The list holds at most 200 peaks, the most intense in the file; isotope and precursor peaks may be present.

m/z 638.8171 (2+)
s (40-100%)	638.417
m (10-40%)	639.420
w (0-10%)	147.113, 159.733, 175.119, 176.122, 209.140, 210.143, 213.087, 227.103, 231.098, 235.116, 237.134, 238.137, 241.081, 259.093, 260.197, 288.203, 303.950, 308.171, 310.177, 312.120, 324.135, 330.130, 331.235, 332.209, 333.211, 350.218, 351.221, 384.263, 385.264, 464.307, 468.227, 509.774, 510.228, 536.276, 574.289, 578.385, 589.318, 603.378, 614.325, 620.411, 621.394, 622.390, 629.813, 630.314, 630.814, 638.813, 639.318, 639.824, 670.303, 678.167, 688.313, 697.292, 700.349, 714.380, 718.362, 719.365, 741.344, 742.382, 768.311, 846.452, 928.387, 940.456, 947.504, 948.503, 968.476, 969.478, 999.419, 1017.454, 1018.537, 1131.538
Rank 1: EEATKEEEAIK
Certainty: 99%
PTMs: none; Molecular formula: C53H89N13O23; Monoisotopic mass: 1275.6194 Da; Error: +0.2 ppm; Share of listed intensity explained: 16%; Cleavages seen: 9 of 10; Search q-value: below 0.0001; Source protein: Cell cycle and apoptosis regulator protein 2 (CCAR2, Q8N163); Location: 581-591; Stretches of unproven order: none
Explained peaks: 147.11: y1 | 260.20: y2 | 331.24: y3 | 589.32: y5 | 718.36: y6 | 846.45: y7 | 947.50: y8 | 1018.54: y9 | 509.77: y9++ | 574.29: y10++ | 259.09: b2 | 330.13: b3 | 688.31: b6 | 700.35: y6-H2O | 241.08: b2-H2O | 312.12: b3-H2O | 670.30: b6-H2O | 928.39: b8-H2O | 999.42: b9-H2O | 231.10: a2 | 629.81: precursor-H2O++ | 638.81: precursor++ | 630.31: precursor-H2O++ M+1 | 630.81: precursor-H2O++ M+2 | 639.32: precursor++ M+1 | 639.82: precursor++ M+2 | 719.37: y6 M+1 | 948.50: y8 M+1

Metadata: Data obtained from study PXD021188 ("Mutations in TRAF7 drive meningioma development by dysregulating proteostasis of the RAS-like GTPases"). The sample under study is from Homo sapiens. Sample conditions: material: primary meningeal cells; extract: tryptic digest, total proteome. The digestion used trypsin. The experiment used Q Exactive HF as its mass spectrometer.